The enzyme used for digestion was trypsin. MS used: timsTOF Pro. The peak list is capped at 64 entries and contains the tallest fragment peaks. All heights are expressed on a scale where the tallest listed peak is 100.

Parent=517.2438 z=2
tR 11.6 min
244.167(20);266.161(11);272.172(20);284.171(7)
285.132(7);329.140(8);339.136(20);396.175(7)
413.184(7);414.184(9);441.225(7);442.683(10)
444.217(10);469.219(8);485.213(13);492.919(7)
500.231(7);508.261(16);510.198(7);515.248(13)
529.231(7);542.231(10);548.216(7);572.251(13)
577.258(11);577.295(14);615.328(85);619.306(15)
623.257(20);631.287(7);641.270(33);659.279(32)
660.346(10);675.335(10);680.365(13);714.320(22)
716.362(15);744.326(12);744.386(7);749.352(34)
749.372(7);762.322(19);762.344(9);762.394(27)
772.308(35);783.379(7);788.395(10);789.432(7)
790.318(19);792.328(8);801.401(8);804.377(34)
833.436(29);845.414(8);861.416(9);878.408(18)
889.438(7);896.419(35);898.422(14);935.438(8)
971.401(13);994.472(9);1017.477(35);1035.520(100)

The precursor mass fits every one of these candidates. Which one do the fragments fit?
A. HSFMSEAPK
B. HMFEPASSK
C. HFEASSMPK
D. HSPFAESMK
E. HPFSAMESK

Choice C, HFEASSMPK.

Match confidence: very strong, 99%
What each peak is: y2+ 244.167 | y7+ 749.352 | y8+ 896.419 | b2+ 285.132 | b3+ 414.184 | b4+ 485.213 | b5+ 572.251 | b6+ 659.279 | b7+ 790.318 | y8-H2O+ 878.408 | b6-H2O+ 641.270 | b7-H2O+ 772.308 | a6+ 631.287 | a7+ 762.322